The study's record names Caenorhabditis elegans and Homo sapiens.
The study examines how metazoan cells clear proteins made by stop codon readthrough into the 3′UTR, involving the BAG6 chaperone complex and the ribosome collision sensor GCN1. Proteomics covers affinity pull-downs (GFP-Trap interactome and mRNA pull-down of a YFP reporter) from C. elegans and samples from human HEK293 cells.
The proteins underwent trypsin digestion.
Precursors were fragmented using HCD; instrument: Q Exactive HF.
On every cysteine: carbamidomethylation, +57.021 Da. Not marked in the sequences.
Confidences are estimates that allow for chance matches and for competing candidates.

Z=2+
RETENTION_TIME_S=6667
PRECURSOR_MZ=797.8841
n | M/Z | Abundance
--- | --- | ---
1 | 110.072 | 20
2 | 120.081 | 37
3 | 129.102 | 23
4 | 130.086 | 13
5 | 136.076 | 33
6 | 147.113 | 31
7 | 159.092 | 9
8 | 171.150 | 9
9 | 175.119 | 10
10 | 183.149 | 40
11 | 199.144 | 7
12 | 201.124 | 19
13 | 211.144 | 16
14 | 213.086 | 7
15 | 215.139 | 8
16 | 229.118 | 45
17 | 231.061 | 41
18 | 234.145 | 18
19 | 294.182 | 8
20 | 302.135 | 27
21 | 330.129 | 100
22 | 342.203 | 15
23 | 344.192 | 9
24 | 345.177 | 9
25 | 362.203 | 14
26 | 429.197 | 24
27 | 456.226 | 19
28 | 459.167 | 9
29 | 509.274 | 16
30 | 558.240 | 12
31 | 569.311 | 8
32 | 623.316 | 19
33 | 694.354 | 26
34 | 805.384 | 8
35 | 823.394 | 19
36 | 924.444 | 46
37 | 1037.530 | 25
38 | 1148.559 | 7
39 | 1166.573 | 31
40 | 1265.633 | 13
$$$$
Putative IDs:
  DDVVELTEANFQSK | 99%
PTMs: none; Monoisotopic mass: 1593.7522 Da; Matched intensity: 79%; Bond coverage: 12 of 13; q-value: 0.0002; Protein's organism: Caenorhabditis elegans; Precursor neutral mass: 1593.754 Da; Order not shown by the fragments: none
Ions assigned: F immonium (120.081) | y(1)-18 (129.102) | y(1)-17 (130.086) | y(1) (147.113) | internal VV-28 (171.150) | internal VV (199.144) | internal VE-28 (201.124) | internal LT (215.139) | internal VE (229.118) | b(2) (231.061) | y(2) (234.145) | a(3) (302.135) | b(3) (330.129) | internal VEL (342.203) | y(3)-18 (344.192) | y(3)-17 (345.177) | y(3) (362.203) | b(4) (429.197) | y(4) (509.274) | b(5) (558.240) | y(5) (623.316) | y(6) (694.354) | y(7)-18 (805.384) | y(7) (823.394) | y(8) (924.444) | y(9) (1037.530) | y(10)-18 (1148.559) | y(10) (1166.573) | y(11) (1265.633)